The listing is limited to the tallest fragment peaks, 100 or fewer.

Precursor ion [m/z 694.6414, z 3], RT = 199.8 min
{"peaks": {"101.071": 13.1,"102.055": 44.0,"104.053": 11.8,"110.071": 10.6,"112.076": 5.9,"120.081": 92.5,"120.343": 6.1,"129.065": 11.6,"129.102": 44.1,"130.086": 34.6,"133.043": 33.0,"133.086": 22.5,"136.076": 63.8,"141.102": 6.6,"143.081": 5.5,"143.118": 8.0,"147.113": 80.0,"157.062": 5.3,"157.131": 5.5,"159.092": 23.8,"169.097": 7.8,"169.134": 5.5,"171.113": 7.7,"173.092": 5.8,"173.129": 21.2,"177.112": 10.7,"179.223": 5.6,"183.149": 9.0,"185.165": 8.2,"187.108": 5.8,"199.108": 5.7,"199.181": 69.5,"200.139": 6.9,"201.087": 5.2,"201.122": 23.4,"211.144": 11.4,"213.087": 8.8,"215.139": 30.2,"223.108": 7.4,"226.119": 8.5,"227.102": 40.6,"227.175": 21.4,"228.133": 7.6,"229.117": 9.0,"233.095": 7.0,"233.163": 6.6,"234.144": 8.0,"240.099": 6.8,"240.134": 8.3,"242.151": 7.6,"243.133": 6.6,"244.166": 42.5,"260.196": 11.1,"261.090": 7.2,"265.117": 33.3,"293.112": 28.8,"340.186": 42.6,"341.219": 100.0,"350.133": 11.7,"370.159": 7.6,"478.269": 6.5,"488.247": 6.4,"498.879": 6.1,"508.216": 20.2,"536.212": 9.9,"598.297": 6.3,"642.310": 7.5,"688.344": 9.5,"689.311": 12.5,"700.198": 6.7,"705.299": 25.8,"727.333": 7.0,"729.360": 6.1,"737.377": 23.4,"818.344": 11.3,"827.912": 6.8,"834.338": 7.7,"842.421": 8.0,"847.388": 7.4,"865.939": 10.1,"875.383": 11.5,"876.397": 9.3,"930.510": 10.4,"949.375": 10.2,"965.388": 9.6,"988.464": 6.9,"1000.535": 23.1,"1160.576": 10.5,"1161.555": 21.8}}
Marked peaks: immonium E = 102.06 | immonium M = 104.05 | y1-H2O = 129.10 | y1-NH3 = 130.09 | immonium C(cam) = 133.04 | immonium Y = 136.08 | y1 = 147.11 | immonium W = 159.09 | y3++ = 171.11 | y2 = 244.17 | a2 = 265.12 | b2 = 293.11 | internal PEL = 340.19 | y3 = 341.22 | b3 = 350.13 | a4 = 508.22 | b4 = 536.21 | y6 = 689.31 | y7 = 818.34 | b7 = 875.38 | y8 = 965.39 | b8 = 988.46
Likeliest peptide: YEGWPELLEM(ox)EGC(cam)MPPK [low, 55%]; else YEGWPELLEMEGC(cam)M(ox)PPK [low, 45%]
Positional isomers that this scan does not fully resolve.
Source protein: Protein FAM3D (FAM3D, Q96BQ1)
Neutral mass: 2080.902 Da

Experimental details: Source species: Homo sapiens. The sample: material: colorectal tissue, microdissected cells (FFPE); clinical group: adenoma. Digested with trypsin. Fragment ions were generated by HCD.